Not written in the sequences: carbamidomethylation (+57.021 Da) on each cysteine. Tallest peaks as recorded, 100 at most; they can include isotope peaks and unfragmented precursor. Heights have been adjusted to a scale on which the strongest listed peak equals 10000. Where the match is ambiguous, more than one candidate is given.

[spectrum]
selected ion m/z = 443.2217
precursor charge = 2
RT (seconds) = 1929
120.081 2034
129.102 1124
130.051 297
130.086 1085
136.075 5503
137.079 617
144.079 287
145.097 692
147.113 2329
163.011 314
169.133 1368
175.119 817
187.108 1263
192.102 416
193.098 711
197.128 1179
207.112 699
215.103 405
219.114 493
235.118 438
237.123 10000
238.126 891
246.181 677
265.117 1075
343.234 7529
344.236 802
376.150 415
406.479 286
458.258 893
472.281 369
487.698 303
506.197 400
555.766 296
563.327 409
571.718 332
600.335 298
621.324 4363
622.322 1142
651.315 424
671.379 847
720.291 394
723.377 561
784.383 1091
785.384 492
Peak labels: 129.102 = y1-18, 130.086 = y1-17, 136.075 = immonium Y, 137.079 = immonium Y M+1, 147.113 = y1, 169.133 = internal-PV-28, 197.128 = internal-PV, 237.123 = a2, 238.126 = a2 M+1, 246.181 = y2, 265.117 = b2, 343.234 = y3, 344.236 = y3 M+1, 376.150 = internal-YDP, 458.258 = y4, 621.324 = y5, 622.322 = y5 M+1, 784.383 = y6, 785.384 = y6 M+1
Proposed sequence: TYYDPVK (99%)
Error: +1.0 ppm
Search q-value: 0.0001
Protein: Latent-transforming growth factor beta-binding protein 1 (LTBP1, Q14766)
Taxon: Homo sapiens
Neutral mass: 884.429 Da
Order taken from the database: none

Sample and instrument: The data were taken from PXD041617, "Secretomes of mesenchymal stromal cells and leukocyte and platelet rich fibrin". Derived from Homo sapiens. The sample: material: L-PRF conditioned medium; extract: conditioned medium, 3 kDa ultrafiltration. The digesting enzyme was trypsin. Peptides were fragmented with HCD and the spectra were recorded on LTQ Orbitrap Elite.